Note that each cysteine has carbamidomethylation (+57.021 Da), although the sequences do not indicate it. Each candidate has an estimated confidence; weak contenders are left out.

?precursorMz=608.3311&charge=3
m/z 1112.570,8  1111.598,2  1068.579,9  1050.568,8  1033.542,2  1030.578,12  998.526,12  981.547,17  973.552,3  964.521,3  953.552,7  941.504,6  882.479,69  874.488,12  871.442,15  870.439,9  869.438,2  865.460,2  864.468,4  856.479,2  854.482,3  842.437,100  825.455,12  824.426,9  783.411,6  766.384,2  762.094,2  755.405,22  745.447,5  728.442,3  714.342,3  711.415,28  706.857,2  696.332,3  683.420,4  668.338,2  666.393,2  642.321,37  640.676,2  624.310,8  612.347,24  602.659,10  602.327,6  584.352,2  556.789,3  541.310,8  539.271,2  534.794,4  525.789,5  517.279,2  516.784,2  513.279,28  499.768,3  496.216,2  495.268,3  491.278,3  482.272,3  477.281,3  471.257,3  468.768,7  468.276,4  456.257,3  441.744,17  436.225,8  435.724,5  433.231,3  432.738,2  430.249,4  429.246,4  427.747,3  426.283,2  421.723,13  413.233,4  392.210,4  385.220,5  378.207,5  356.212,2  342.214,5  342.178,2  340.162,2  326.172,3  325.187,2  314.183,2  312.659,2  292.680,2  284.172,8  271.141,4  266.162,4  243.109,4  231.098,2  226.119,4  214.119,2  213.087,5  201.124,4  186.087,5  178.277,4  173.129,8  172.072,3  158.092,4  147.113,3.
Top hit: GDRVLAVNGVSLEGATHK
Probability correct: 99%
Mods: none | Formula: C77H131N25O26 | Theoretical neutral mass: 1821.9697 Da | Mass error: +1.0 ppm | Matched intensity: 75% | Backbone bonds with an ion: 13 of 17 | Measured neutral mass: 1821.971 Da
Fragment assignments:
y1 147.11
internal NG 172.07
internal SL-28 173.13
internal SL 201.12
internal VN 214.12
y2-18 266.16
internal VNG 271.14
y2 284.17
y6-18^2+ 312.66
b7^2+ 356.21
y7^2+ 378.21
y3 385.22
b8^2+ 413.23
y8^2+ 421.72
b9-18^2+ 432.74
b9-17^2+ 433.23
b9^2+ 441.74
y4 456.26
y9^2+ 471.26
b10-18^2+ 482.27
b10^2+ 491.28
y5-18 495.27
y10^2+ 499.77
y5 513.28
b11-18^2+ 525.79
b11^2+ 534.79
b5 541.31
y11^2+ 556.79
a6 584.35
prec-18^3+ 602.33
prec-17^3+ 602.66
b6 612.35
y6-18 624.31
y6 642.32
a7 683.42
b7 711.42
y7 755.41
y8-18 824.43
b8 825.46
y8 842.44
a9 854.48
b9-18 864.47
b9-17 865.46
b9 882.48
y9 941.50
a10 953.55
b10-17 964.52
b10 981.55
y10 998.53
b11-18 1050.57
b11 1068.58
y11 1112.57
Looks chimeric with: NAGVEGSLIVEK/2 at m/z 608.33, with b2 186.09, b3 243.11, b4 342.18, y7 745.45, y8 874.49, y9 973.55, y10 1030.58

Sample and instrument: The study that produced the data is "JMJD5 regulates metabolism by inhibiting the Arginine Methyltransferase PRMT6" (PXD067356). Species listed for the study: Homo sapiens and Mus musculus. Sample conditions: genotype: JMJD5 wild type. Peptides were generated by digestion with trypsin. Instrument: Orbitrap Fusion Lumos (fragmentation by HCD).